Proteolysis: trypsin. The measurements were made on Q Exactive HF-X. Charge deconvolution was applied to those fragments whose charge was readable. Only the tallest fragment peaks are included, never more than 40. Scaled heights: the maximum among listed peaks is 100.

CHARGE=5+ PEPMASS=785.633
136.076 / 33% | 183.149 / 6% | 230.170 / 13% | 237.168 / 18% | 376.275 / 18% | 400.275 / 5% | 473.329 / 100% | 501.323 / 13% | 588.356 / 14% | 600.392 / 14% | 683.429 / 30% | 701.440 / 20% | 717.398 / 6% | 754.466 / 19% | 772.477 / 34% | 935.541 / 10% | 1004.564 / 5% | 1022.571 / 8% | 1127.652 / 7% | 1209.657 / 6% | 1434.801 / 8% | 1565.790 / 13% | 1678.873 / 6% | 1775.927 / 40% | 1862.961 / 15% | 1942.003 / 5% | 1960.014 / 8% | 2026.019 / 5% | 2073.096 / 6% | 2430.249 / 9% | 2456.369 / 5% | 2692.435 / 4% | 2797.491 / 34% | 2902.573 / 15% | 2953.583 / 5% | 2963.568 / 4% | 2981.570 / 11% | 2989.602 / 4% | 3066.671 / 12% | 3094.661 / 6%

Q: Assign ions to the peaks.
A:
  376.275 y1
  473.329 y2
  237.168 y2++
  588.356 y3
  717.398 y4
  1127.652 y8
  2692.435 y20
  2902.573 y22
  2989.602 y23
  400.275 b2
  501.323 b3
  600.392 b4
  701.440 b5
  772.477 b6
  935.541 b7
  1022.571 b8
  2456.369 b19
  2797.491 b22
  2981.570 b24
  3094.661 b25
  683.429 b5-H2O
  754.466 b6-H2O
  1004.564 b8-H2O
  2963.568 b24-H2O
  2953.583 a24
  3066.671 a25
  136.076 imm. Y
  230.170 cleaved tag

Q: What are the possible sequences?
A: [TMT6plex]-GITVTAYSPLGSPDRPWAK[TMT6plex]PEDPSLLEDPK[TMT6plex]
Reliability: 0.99
Next best: none found